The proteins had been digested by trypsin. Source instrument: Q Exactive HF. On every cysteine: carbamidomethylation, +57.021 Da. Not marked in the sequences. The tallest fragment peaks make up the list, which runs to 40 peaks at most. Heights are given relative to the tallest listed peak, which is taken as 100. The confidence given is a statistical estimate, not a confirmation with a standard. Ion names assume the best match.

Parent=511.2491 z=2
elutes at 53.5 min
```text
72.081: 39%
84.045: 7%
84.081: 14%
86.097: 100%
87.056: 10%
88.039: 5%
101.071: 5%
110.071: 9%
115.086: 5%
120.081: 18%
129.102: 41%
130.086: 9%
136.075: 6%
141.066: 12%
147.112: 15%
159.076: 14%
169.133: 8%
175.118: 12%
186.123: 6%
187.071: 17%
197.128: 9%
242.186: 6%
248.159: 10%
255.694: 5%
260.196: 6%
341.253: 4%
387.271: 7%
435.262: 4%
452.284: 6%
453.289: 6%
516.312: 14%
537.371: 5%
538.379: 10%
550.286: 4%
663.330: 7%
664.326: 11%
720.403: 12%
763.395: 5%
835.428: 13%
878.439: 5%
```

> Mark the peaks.
175.118: y1 +R, 387.271: y3 +LV, 516.312: y4 +E, 720.403: y6 +GF, 835.428: y7 +D, 187.071: b2 +AD, 159.076: a2, 72.081: imm. V, 84.045: imm. E-H2O, 86.097: imm. L/I, 88.039: imm. D, 120.081: imm. F

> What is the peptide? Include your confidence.
1. ADDGFELVR: near certain

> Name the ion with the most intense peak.
At m/z 86.097 the ion is imm. L/I, which denotes the immonium ion of leucine or isoleucine.

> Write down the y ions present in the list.
y1, y3, y4, y6 and y7.

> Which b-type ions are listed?
b2.

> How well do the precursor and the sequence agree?
The m/z should be 511.2511 in theory, so the error is -3.9 ppm.